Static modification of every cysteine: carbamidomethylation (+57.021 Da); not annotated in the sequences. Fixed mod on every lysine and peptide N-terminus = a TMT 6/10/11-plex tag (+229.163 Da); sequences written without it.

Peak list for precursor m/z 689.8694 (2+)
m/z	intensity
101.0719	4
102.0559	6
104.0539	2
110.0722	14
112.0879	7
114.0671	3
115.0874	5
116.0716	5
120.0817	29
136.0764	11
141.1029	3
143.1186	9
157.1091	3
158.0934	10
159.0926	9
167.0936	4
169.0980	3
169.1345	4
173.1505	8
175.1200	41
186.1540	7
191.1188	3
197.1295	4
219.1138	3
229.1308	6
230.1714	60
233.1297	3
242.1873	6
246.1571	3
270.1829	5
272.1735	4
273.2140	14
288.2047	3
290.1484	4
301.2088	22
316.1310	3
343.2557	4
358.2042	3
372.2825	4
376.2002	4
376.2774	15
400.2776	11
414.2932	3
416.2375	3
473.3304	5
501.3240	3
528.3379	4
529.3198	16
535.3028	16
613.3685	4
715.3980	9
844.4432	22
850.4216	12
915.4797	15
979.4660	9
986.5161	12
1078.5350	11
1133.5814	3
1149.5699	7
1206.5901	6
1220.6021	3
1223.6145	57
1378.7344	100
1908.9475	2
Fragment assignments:
mz,ion
175.12,y1 +R
246.16,y2 +A
535.30,y5 +AAF
850.42,y7 +WE
979.47,y8 +E
1078.54,y9 +V
301.21,b1 +A
400.28,b2 +V
529.32,b3 +E
715.40,b4 +W
844.44,b5 +E
915.48,b6 +A
986.52,b7 +A
1133.58,b8 +F
157.11,y1-H2O
158.09,y1-NH3
229.13,y2-NH3
376.20,y3-NH3
273.21,a1
372.28,a2
501.32,a3
1378.73,parent
191.12,int AF-CO
219.11,int AF
290.15,int AAF
316.13,int EW
102.06,imm E
112.09,imm R-NH3
120.08,imm F
159.09,imm W
230.17,whole tag
Call: AVEWEAAFAR (99%)
Mods: only the fixed ones
Molecular formula: C61[13C]4H96N15[15N]O17
Theoretical neutral mass: 1377.7244 Da
Precursor error: -0.1 ppm
Explained intensity: 68%
Bond coverage: 9 of 9
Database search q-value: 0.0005
From protein: FdhF/YdeP family oxidoreductase (cbbB, Q0K1F2)
Protein positions: 129-138
Protein's organism: Cupriavidus necator
Residues whose order the peaks leave open: none

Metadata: Organism of origin: Cupriavidus necator H16. The protein sample was treated with trypsin for digestion. Instrument | Q Exactive. Where isotope peaks gave a fragment's charge, it was converted to its singly charged m/z.